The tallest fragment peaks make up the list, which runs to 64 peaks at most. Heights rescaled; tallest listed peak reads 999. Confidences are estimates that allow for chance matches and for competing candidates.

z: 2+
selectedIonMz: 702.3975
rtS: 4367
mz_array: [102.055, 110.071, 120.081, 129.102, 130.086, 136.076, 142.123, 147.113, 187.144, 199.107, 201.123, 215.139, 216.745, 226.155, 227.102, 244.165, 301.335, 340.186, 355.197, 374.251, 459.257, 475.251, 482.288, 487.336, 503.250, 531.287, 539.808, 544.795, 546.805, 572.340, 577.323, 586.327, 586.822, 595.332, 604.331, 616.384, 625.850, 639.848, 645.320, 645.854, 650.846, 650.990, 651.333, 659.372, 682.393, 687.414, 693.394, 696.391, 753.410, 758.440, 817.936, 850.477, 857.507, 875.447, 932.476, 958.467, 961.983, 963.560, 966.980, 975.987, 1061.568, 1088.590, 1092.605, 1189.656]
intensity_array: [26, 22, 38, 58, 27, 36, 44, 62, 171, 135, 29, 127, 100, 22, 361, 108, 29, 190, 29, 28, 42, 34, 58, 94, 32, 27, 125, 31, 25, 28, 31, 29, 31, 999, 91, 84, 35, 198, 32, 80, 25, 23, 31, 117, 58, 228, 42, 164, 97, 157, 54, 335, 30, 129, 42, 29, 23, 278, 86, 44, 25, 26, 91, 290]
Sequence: LTPELYAELRAK
Estimated probability: 0.99
Elemental formula: C64H106N16O19
Calculated monoisotopic mass: 1402.7820 Da
Intensity explained: 63%
Bonds covered: 9 of 11
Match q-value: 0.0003
Source protein: Creatine kinase B-type (Ckb, Q04447)
Protein positions: 34-45
Protein's organism: Mus musculus
Neutral mass: 1402.780 Da
Peptide ends: one end was not made by the enzyme
Order not fixed by the main ion series: A7-E8, R10-A11
Marked peaks: 102.055 is imm E, 129.102 is y1-H2O, 130.086 is y1-NH3, 136.076 is imm Y, 147.113 is y1, 187.144 is a2, 199.107 is int(TP), 201.123 is y2-NH3, 215.139 is b2, 227.102 is int(PE), 340.186 is int(PEL), 374.251 is y3, 482.288 is y8 2+, 487.336 is y4, 503.250 is int(PELY), 546.805 is y9 2+, 586.327 is y10-H2O 2+, 586.822 is y10-NH3 2+, 595.332 is y10 2+, 645.854 is y11 2+, 687.414 is y6, 693.394 is parent-H2O 2+, 850.477 is y7, 963.560 is y8, 1092.605 is y9, 1189.656 is y10

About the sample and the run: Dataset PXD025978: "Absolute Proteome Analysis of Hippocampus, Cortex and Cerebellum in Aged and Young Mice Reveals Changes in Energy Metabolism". Origin (species): Mus musculus. Recorded for this sample: strain: C57BL/10J; extract: SDS lysate, MED FASP LysC and trypsin digest. Cleaved with trypsin. The spectra come from Q Exactive HF, and fragmentation was by HCD.